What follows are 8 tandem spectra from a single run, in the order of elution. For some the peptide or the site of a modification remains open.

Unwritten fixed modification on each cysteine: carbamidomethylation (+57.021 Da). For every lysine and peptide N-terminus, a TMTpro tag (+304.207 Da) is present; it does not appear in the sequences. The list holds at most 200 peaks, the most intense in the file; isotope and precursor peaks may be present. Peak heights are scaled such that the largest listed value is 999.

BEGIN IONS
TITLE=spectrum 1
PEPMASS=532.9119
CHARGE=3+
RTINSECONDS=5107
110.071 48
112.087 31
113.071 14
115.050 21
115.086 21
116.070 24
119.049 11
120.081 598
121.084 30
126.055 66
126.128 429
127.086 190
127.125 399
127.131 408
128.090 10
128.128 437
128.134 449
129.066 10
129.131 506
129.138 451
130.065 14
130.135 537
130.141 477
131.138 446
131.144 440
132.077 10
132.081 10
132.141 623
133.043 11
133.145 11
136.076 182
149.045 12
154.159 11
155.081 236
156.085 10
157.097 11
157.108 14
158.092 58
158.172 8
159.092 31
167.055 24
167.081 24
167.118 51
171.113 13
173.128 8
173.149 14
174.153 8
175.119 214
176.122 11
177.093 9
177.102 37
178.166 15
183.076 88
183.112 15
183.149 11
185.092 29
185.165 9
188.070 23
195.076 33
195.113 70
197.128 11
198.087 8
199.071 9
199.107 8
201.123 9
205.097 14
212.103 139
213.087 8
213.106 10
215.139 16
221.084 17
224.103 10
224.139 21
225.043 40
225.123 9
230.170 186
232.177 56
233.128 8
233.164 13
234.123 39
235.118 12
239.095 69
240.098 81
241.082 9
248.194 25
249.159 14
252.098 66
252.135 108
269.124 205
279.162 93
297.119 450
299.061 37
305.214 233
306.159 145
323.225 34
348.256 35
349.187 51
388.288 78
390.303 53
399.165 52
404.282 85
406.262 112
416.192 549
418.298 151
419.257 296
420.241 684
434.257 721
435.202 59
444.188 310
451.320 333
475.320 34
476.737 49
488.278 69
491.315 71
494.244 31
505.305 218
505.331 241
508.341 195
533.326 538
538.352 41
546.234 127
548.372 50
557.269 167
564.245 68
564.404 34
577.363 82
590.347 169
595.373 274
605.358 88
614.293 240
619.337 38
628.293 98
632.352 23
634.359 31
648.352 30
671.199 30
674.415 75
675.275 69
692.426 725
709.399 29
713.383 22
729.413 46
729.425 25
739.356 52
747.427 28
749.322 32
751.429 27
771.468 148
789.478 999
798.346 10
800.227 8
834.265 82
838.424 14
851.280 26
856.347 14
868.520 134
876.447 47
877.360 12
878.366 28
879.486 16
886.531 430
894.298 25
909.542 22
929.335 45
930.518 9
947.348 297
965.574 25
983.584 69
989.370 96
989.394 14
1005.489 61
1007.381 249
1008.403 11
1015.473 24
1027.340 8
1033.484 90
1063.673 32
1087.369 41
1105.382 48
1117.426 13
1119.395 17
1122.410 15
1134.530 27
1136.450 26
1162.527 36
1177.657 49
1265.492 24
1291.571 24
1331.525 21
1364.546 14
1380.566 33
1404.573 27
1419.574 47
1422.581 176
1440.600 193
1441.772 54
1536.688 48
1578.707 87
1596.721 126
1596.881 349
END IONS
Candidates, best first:
* LGDLYEEEMR and a calcium ion in place of two protons (+37.947 Da), position not fixed by the fragments - 0.40
* something unlisted - 0.60
Peak annotations:
* 132.141 = reporter ion
* 130.135 = reporter ion
* 129.131 = reporter ion
* 130.141 = reporter ion
* 129.138 = reporter ion
* 128.134 = reporter ion
* 131.138 = reporter ion
* 131.144 = reporter ion
* 128.128 = reporter ion
* 126.128 = reporter ion
* 127.131 = reporter ion
* 127.125 = reporter ion
* 1007.381 = y7
* 305.214 = whole tag
* 175.119 = y1
* 136.076 = immonium Y
* 590.347 = b3
* 418.298 = b1
* 306.159 = y2
* 546.234 = y4-18
* 1596.721 = precursor
* 989.370 = y7-18
* 1033.484 = b6
* 564.245 = y4
* 1005.489 = a6
* 435.202 = y3
* 158.092 = y1-17
* 390.303 = a1
* 1105.382 = y8-17
* 1162.527 = b7
* 475.320 = b2
* 112.087 = immonium R-17
* 1134.530 = a7
* 894.298 = y6
* 1291.571 = b8
* 1015.473 = b6-18
* 1122.410 = y8
* 157.108 = y1-18
* 133.145 = reporter ion
* 176.122 = y1 M+1

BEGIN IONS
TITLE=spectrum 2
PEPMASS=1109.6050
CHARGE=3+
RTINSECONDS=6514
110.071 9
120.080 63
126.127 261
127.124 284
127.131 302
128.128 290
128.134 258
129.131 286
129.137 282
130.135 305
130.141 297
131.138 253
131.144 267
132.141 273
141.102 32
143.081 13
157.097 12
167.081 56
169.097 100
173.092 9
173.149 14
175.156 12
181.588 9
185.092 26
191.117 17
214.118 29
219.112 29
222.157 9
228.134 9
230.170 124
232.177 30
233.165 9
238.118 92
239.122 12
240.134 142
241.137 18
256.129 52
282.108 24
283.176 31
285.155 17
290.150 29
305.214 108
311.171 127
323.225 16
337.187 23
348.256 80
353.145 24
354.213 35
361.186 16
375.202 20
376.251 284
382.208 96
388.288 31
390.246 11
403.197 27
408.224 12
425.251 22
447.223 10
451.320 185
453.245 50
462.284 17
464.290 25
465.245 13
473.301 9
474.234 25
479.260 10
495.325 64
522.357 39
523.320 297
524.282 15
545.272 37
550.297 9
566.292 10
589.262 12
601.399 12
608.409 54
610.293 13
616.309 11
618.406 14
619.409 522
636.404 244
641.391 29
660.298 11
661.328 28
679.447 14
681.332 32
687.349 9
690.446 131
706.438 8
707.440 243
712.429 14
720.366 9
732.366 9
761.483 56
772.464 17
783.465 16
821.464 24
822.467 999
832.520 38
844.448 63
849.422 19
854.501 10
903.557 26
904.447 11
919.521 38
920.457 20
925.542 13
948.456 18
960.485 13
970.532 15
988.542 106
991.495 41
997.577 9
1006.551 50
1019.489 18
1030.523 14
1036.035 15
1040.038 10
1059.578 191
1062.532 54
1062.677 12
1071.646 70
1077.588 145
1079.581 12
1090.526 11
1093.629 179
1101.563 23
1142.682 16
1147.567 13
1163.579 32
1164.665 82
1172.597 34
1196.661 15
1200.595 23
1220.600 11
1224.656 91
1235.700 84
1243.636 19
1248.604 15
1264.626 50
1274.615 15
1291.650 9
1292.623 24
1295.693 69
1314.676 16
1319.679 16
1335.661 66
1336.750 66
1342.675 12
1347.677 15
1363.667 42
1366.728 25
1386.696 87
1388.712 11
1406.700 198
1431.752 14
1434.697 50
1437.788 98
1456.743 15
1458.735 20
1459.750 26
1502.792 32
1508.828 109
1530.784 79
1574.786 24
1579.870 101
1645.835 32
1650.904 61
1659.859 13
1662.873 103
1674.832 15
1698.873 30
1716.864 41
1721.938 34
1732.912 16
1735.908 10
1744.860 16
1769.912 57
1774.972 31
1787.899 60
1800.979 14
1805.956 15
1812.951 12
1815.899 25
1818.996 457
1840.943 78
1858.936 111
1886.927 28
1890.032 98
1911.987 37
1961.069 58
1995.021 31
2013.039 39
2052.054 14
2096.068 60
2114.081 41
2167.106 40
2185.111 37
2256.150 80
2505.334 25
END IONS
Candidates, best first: unidentified

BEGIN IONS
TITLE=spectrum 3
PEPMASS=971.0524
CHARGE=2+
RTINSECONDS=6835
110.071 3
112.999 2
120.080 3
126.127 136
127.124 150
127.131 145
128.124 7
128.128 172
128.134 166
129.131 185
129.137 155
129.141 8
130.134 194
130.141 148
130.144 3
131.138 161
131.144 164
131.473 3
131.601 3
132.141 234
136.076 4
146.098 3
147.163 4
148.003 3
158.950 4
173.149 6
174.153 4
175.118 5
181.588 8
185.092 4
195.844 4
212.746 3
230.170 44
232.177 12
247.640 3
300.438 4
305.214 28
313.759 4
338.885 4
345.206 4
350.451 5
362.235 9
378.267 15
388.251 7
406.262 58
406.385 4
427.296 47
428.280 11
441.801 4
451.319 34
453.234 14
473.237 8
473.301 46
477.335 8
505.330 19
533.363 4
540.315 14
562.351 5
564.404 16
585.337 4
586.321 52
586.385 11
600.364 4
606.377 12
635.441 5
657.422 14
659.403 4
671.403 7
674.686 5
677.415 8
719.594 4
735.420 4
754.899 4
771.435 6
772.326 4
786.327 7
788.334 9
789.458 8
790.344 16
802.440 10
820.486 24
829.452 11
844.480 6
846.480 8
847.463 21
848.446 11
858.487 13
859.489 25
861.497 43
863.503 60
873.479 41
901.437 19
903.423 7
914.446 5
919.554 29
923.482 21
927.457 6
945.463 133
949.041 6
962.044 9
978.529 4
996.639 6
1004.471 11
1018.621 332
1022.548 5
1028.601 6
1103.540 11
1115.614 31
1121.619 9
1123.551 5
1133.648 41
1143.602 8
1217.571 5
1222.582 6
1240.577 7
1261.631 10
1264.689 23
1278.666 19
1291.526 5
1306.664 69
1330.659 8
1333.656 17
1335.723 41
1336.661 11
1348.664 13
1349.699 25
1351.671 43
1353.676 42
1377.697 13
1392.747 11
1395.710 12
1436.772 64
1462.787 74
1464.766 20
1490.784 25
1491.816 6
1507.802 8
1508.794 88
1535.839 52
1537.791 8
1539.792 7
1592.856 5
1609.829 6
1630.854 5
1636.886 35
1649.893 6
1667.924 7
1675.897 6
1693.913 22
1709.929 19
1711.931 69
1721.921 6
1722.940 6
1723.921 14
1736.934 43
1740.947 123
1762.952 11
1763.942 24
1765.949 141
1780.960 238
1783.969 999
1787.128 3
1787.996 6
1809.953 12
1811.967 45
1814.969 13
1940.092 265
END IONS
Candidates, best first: not identified

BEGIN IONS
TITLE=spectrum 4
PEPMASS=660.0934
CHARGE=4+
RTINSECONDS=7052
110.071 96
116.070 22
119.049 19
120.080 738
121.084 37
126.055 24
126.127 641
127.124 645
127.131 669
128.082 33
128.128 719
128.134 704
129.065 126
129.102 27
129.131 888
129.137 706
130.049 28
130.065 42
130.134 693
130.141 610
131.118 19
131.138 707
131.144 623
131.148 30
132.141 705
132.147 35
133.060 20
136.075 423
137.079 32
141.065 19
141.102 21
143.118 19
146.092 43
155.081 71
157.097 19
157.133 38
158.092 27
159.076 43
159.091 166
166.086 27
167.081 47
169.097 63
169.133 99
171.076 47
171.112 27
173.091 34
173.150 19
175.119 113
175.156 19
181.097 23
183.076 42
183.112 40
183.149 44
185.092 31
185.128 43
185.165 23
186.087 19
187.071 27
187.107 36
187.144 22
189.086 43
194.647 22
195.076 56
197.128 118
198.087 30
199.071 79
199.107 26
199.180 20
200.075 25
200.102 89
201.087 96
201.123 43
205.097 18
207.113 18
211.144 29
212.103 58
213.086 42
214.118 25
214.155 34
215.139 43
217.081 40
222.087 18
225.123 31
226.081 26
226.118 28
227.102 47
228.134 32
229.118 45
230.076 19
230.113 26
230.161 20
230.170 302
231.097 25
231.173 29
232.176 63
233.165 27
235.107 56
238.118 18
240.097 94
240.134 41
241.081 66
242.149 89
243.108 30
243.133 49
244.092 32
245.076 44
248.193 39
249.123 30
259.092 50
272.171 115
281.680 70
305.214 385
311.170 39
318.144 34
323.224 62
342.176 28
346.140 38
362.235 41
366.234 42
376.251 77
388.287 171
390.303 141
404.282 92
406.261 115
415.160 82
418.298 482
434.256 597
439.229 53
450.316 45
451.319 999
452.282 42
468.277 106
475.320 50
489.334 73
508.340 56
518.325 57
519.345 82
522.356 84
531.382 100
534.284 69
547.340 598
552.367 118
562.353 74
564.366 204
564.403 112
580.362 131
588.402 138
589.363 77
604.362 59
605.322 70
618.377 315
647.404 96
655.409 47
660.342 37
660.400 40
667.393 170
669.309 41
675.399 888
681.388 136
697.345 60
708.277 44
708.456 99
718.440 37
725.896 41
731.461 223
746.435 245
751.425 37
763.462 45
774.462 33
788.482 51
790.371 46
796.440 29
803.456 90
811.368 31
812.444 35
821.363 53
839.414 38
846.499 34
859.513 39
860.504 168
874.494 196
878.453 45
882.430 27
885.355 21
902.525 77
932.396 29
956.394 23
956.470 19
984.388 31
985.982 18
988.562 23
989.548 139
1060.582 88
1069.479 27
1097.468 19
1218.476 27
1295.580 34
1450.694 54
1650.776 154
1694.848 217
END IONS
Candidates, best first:
* ELQAQIAELQEDFESEK, carrying a sodium ion in place of a proton (+21.982 Da) at an undetermined site - 0.90
Protein: Myosin-10 (Myh10, Q61879)
Residues: 1115-1131
Peak annotations:
* 451.319 = y1
* 129.131 = reporter ion
* 675.399 = b3
* 120.080 = immonium F
* 128.128 = reporter ion
* 131.138 = reporter ion
* 129.137 = reporter ion
* 132.141 = reporter ion
* 128.134 = reporter ion
* 130.134 = reporter ion
* 127.131 = reporter ion
* 127.124 = reporter ion
* 126.127 = reporter ion
* 131.144 = reporter ion
* 130.141 = reporter ion
* 547.340 = b2
* 434.256 = b1
* 305.214 = whole tag
* 746.435 = b4
* 1694.848 = b12
* 874.494 = b5
* 667.393 = y3
* 1650.776 = y11
* 580.362 = y2
* 406.261 = a1
* 201.087 = int AE
* 647.404 = a3
* 242.149 = int LQ
* 200.102 = int QA
* 519.345 = a2
* 199.071 = int ES-18
* 562.353 = y2-18
* 281.680 = y2-18^2
* 1450.694 = y9
* 243.133 = int EL
* 790.371 = y10^2
* 189.086 = int ES-28
* 185.128 = int IA
* 215.139 = int EL-28
* 183.076 = int AE-18
* 669.309 = y8^2
* 217.081 = int ES
* 157.133 = int IA-28
* 718.440 = a4
* 121.084 = immonium F M+1
* 132.147 = reporter ion
* 846.499 = a5
* 173.091 = int AE-28
* 214.155 = int LQ-28
* 225.123 = int EL-18
* 131.148 = reporter ion
* 796.440 = y4
* 882.430 = y12^2
* 200.075 = int ES-18 M+1

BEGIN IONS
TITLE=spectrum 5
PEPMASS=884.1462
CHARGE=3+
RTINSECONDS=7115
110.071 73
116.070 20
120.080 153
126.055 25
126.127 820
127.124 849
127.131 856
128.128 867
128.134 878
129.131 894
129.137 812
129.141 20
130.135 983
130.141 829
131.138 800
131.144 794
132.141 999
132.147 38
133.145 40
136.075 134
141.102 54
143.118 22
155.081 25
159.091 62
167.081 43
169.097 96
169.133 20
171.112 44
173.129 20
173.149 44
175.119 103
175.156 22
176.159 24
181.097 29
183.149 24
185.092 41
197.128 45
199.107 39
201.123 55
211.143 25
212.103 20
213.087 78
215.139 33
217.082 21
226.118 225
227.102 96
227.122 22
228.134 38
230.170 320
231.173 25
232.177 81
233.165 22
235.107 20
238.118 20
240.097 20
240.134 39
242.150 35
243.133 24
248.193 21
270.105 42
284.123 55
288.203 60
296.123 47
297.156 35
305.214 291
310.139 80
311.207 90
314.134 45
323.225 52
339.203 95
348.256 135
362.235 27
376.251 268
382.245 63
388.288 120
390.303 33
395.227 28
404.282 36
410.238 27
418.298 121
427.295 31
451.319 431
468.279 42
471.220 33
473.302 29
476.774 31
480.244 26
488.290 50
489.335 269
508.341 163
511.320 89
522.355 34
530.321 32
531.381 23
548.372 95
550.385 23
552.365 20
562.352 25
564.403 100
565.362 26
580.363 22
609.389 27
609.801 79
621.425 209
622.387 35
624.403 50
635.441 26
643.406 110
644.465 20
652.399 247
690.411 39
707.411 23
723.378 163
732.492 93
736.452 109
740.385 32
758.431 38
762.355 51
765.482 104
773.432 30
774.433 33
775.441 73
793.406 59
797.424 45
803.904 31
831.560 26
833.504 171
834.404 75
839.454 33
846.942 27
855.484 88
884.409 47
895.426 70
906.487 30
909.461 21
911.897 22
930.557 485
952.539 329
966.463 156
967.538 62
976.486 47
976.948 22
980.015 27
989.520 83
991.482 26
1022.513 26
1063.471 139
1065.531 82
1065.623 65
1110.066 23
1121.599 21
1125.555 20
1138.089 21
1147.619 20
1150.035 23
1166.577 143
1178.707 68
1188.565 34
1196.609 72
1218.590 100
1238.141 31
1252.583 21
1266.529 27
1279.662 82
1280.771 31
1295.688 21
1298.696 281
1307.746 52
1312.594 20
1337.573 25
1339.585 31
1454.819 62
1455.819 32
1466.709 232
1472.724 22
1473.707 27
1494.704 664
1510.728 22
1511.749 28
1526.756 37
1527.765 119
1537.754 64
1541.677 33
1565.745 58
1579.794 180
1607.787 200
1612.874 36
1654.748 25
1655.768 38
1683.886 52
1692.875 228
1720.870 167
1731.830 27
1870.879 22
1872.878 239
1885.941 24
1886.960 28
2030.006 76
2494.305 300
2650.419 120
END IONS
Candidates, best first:
* ALYLSDNDFEILPPDIGK plus a sodium ion in place of a proton (+21.982 Da), site not determined - 0.90
Protein: Ras suppressor protein 1 (Rsu1, Q01730)
Residues: 138-155
Peak annotations:
* 132.141 = reporter ion
* 130.135 = reporter ion
* 129.131 = reporter ion
* 128.134 = reporter ion
* 128.128 = reporter ion
* 127.131 = reporter ion
* 127.124 = reporter ion
* 130.141 = reporter ion
* 126.127 = reporter ion
* 129.137 = reporter ion
* 131.138 = reporter ion
* 131.144 = reporter ion
* 451.319 = y1
* 952.539 = y6
* 305.214 = whole tag
* 489.335 = b2
* 376.251 = b1
* 652.399 = b3
* 621.425 = y3
* 508.341 = y2
* 120.080 = immonium F
* 348.256 = a1
* 136.075 = immonium Y
* 2650.419 = precursor
* 765.482 = b4
* 855.484 = y5
* 2030.006 = b15
* 1196.609 = b8
* 1178.707 = y8
* 1065.623 = y7
* 1454.819 = y10
* 967.538 = b6
* 1683.886 = y12
* 1307.746 = y9
* 624.403 = a3
* 133.145 = reporter ion
* 758.431 = y4
* 132.147 = reporter ion
* 1455.819 = y10 M+1
* 476.774 = y6^2
* 1885.941 = y14
* 1472.724 = b10
* 1138.089 = y17^2
* 129.141 = reporter ion

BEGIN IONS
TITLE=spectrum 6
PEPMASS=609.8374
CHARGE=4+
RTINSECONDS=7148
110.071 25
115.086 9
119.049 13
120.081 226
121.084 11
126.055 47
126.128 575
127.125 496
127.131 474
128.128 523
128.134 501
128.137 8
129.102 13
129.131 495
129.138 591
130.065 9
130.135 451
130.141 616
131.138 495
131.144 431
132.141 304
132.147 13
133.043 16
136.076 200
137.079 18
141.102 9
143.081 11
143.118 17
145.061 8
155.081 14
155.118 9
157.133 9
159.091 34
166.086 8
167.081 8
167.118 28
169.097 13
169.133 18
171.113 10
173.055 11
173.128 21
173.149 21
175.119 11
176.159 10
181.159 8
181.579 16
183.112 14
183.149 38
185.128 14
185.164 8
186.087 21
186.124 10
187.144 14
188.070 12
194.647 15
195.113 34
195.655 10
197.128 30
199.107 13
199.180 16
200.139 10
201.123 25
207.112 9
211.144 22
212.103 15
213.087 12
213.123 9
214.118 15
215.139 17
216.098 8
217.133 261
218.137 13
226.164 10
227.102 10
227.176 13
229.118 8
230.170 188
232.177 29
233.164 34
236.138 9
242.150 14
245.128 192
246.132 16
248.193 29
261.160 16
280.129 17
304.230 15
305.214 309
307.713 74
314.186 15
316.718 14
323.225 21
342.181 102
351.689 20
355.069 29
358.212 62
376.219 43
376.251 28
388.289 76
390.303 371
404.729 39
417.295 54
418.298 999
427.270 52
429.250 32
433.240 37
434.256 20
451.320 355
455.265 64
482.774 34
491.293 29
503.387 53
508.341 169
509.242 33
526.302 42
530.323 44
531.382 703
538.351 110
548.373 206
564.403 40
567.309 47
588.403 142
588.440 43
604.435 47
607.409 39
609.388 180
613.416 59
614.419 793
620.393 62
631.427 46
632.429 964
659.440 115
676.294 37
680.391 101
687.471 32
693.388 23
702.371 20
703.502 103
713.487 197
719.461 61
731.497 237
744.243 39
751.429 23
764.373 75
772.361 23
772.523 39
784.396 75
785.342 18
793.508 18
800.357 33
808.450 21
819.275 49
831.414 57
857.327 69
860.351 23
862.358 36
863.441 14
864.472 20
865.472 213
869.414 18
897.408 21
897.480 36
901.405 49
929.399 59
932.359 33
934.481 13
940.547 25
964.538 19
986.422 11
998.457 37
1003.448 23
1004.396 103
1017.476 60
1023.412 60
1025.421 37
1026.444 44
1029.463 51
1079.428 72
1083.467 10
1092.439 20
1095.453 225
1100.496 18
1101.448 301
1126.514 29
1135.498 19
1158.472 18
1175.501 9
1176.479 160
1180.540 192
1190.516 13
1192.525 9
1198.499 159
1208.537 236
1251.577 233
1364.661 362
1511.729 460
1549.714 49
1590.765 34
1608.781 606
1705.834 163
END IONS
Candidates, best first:
* IITVPPFLAYGEEGDGK + a sodium ion in place of a proton (+21.982 Da) (site open) - 0.90
Protein: Peptidyl-prolyl cis-trans isomerase FKBP9 (Fkbp9, Q9Z247)
Residues: 220-236
Peak annotations:
* 418.298 = b1
* 632.429 = b3
* 614.419 = b3-18
* 531.382 = b2
* 130.141 = reporter ion
* 1608.781 = y12
* 129.138 = reporter ion
* 126.128 = reporter ion
* 128.128 = reporter ion
* 128.134 = reporter ion
* 127.125 = reporter ion
* 129.131 = reporter ion
* 131.138 = reporter ion
* 127.131 = reporter ion
* 1511.729 = y11
* 130.135 = reporter ion
* 131.144 = reporter ion
* 390.303 = a1
* 1364.661 = y10
* 451.320 = y1
* 305.214 = whole tag
* 132.141 = reporter ion
* 217.133 = int PF-28
* 731.497 = b4
* 1251.577 = y9
* 120.081 = immonium F
* 136.076 = immonium Y
* 713.487 = b4-18
* 1180.540 = y8
* 245.128 = int PF
* 508.341 = y2
* 1705.834 = y13
* 703.502 = a4
* 342.181 = int PPF
* 455.265 = int PPFL
* 358.212 = int PFL
* 1017.476 = y7
* 831.414 = y5
* 503.387 = a2
* 604.435 = a3
* 526.302 = int PPFLA
* 233.164 = int FL-28
* 195.113 = int PP
* 1590.765 = y12-18
* 509.242 = y7^2
* 429.250 = int PFLA
* 197.128 = int VP
* 167.118 = int PP-28
* 201.123 = int TV
* 173.128 = int TV-28
* 351.689 = y4^2
* 702.371 = y4
* 169.133 = int VP-28
* 137.079 = immonium Y M+1
* 215.139 = int IT
* 246.132 = int PF M+1
* 261.160 = int FL
* 185.128 = int LA
* 187.144 = int IT-28
* 183.112 = int TV-18
* 218.137 = int PF-28 M+1
* 132.147 = reporter ion
* 121.084 = immonium F M+1
* 226.164 = y1^2
* 157.133 = int LA-28
* 128.137 = reporter ion

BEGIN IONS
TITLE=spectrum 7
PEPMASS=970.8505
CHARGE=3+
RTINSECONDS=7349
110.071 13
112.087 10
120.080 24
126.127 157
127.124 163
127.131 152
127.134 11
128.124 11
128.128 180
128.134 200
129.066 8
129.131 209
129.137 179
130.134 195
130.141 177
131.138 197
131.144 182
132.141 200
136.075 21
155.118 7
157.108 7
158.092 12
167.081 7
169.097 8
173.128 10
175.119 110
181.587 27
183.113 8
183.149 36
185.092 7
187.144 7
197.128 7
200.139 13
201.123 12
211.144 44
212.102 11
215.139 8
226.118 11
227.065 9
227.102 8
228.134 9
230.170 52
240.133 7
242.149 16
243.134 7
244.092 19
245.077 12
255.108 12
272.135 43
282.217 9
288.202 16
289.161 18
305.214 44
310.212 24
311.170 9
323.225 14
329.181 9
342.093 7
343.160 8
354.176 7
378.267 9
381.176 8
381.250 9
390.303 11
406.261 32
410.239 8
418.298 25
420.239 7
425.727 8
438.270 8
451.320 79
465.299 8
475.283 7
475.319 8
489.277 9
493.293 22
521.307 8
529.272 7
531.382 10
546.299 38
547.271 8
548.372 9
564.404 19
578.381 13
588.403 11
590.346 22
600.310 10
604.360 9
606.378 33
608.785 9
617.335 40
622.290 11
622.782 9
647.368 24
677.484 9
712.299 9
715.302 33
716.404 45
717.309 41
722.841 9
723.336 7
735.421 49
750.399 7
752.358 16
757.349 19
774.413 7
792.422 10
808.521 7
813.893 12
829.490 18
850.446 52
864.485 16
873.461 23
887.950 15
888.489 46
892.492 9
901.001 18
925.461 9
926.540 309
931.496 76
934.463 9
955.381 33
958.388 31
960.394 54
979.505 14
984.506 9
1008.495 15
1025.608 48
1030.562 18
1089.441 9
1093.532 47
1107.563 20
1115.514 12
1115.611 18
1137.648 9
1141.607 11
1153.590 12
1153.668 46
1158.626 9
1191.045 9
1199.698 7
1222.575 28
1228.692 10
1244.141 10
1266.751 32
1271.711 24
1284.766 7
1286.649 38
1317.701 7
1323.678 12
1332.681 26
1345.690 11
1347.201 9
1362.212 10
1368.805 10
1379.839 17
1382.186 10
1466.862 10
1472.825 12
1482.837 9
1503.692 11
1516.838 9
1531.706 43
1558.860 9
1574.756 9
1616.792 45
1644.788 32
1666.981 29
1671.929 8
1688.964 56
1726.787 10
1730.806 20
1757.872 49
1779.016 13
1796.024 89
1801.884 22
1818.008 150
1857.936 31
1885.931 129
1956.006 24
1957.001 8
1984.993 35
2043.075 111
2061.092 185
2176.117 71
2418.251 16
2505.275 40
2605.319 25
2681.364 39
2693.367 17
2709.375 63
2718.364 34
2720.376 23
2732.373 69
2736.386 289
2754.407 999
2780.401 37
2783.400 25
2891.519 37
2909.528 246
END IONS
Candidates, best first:
* TSIEDQDELSSLLQVPLVAGTVNR with a sodium ion in place of a proton (+21.982 Da) (unlocalised) - 0.90
Protein: Eukaryotic translation initiation factor 6 (Eif6, O55135)
Residues: 165-188
Peak annotations:
* 926.540 = y9
* 129.131 = reporter ion
* 128.134 = reporter ion
* 132.141 = reporter ion
* 131.138 = reporter ion
* 130.134 = reporter ion
* 2061.092 = y19
* 131.144 = reporter ion
* 128.128 = reporter ion
* 129.137 = reporter ion
* 130.141 = reporter ion
* 127.124 = reporter ion
* 126.127 = reporter ion
* 127.131 = reporter ion
* 1818.008 = y17
* 1885.931 = b14
* 2043.075 = y19-18
* 175.119 = y1
* 2176.117 = y20
* 850.446 = b5
* 1757.872 = b13
* 735.421 = b4
* 1025.608 = y10
* 1093.532 = b7
* 1153.668 = y11
* 716.404 = y7
* 1616.792 = a12
* 211.144 = int PL
* 305.214 = whole tag
* 1531.706 = b11
* 272.135 = y2-17
* 617.335 = y6
* 2505.275 = y23
* 546.299 = y5
* 183.149 = int PL-28
* 1984.993 = b15
* 606.378 = b3
* 406.261 = b1
* 1644.788 = b12
* 1266.751 = y12
* 1857.936 = a14
* 1666.981 = y16
* 310.212 = int VPL
* 493.293 = b2
* 244.092 = int DQ
* 289.161 = y2
* 901.001 = y17-17^2
* 829.490 = y8
* 1379.839 = y13
* 242.149 = int LQ
* 2418.251 = y22
* 578.381 = a3
* 200.139 = int QV-28
* 201.123 = int SI
* 245.077 = int ED
* 158.092 = y1-17
* 127.134 = reporter ion
* 128.124 = reporter ion
* 600.310 = y6-17
* 1466.862 = y14
* 1244.141 = y23-18^2
* 112.087 = immonium R-17
* 173.128 = int SI-28
* 227.065 = int ED-18
* 228.134 = int QV
* 489.277 = y4
* 329.181 = int VAGT
* 381.250 = int PLVA
* 378.267 = a1
* 1957.001 = a15
* 129.066 = int AG
* 465.299 = a2
* 183.113 = int SI-18
* 438.270 = int LQVP
* 215.139 = int IE-28
* 197.128 = int VP
* 243.134 = int IE
* 529.272 = y5-17
* 475.283 = b2-18
* 157.108 = y1-18

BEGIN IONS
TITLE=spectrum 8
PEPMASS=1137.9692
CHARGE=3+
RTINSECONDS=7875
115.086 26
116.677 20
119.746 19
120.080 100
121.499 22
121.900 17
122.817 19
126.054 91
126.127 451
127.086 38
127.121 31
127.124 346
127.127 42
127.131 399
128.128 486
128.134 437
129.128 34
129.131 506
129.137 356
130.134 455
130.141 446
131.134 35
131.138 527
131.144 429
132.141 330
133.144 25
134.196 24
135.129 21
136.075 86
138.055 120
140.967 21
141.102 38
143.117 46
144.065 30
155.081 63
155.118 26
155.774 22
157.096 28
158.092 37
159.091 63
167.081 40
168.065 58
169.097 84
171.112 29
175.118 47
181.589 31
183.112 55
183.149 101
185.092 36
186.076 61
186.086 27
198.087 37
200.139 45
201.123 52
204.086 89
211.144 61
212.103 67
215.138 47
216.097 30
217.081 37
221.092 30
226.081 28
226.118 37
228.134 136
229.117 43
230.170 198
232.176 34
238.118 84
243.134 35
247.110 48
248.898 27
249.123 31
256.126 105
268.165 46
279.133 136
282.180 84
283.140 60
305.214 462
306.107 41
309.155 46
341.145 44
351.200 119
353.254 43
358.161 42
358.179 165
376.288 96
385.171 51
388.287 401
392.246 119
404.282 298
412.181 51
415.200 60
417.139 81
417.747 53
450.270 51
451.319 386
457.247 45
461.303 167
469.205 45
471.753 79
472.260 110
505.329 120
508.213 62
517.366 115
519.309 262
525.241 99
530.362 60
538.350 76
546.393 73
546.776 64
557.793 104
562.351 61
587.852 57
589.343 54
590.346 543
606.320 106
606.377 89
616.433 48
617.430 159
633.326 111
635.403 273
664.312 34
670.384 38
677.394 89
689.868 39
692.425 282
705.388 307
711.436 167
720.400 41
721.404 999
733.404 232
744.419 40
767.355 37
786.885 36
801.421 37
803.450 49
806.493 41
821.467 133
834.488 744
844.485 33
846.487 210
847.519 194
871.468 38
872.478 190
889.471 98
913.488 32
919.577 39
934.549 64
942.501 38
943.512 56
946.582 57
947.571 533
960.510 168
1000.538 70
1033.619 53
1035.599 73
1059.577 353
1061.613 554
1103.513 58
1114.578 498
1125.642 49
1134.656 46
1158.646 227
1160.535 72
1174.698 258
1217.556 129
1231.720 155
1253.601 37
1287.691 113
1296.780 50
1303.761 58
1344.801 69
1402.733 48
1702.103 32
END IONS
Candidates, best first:
* SITDIINIGIGGSDLGPLM[Oxidation]VTEALKPY - 0.85
* SITDIINIGIGGSDLGP[Oxidation]LMVTEALKPY - 0.15
Theoretical neutral mass: 3410.8868 Da
Mass error: -0.3 ppm
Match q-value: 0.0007
Specificity: one end was not made by the enzyme
Peak annotations, taking the likeliest candidate:
* 721.404 = b4
* 834.488 = b5
* 1061.613 = b7
* 947.571 = b6
* 131.138 = reporter ion
* 129.131 = reporter ion
* 128.128 = reporter ion
* 305.214 = whole tag
* 130.134 = reporter ion
* 126.127 = reporter ion
* 130.141 = reporter ion
* 128.134 = reporter ion
* 131.144 = reporter ion
* 127.131 = reporter ion
* 129.137 = reporter ion
* 127.124 = reporter ion
* 132.141 = reporter ion
* 1174.698 = b8
* 711.436 = y3
* 358.179 = int PLM[Oxidation]
* 617.430 = int ALK
* 1231.720 = b9
* 279.133 = y2
* 228.134 = int GIG
* 505.329 = b2
* 392.246 = b1
* 606.377 = b3
* 136.075 = immonium Y
* 1344.801 = b10
* 415.200 = int GPLM[Oxidation]
* 1033.619 = a7
* 1125.642 = y7
* 268.165 = int LGP
* 457.247 = int PLM[Oxidation]V
* 127.127 = reporter ion
* 806.493 = a5
* 919.577 = a6
* 131.134 = reporter ion
* 129.128 = reporter ion
* 127.121 = reporter ion
* 133.144 = reporter ion

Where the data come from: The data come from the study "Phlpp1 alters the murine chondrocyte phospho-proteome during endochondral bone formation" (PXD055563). The material is from Mus musculus. Experimental condition: material: chondrocytes; extract: total protein (unenriched); fraction: 04. enzyme=trypsin. The mass spectrometer was Orbitrap Fusion Lumos.